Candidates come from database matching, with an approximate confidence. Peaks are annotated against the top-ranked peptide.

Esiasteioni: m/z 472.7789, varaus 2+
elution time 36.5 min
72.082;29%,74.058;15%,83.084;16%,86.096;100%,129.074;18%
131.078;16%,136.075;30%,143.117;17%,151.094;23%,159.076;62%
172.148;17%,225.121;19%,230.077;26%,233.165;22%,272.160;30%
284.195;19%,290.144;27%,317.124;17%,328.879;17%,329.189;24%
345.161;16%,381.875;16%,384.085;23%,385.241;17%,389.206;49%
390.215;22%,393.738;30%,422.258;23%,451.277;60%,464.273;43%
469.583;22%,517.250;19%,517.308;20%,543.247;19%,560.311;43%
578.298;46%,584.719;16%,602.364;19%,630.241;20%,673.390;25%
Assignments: 290.144 -> y2 +DR, 389.206 -> y3 +V, 560.311 -> y4 +K[+43.0058], 673.390 -> y5 +I, 393.738 -> y6^2 +L, 422.258 -> y7^2 +G, 159.076 -> b2 +TG, 272.160 -> b3 +L, 385.241 -> b4 +I, 74.058 -> a1, 131.078 -> a2, 464.273 -> precursor-NH3^2, 284.195 -> int. GLI, 72.082 -> immonium V, 86.096 -> immonium L/I
What it could be:
#1 TGLIK[+43.0058]VDR [fairly confident, 90%]
Elemental formula: C40H73N13O13
Calculated monoisotopic mass: 943.5451 Da
Intensity explained: 48%
Bonds covered: 6 of 7
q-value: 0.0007
Measured neutral mass: 943.543 Da

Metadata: The sample is from Morus alba. The sample: material: suspension culture cells; extract: total protein, phenol extraction, tryptic digest. Cleaved with trypsin. For these measurements the instrument was 6550 iFunnel Q-TOF LC/MS and fragmentation was done by CID.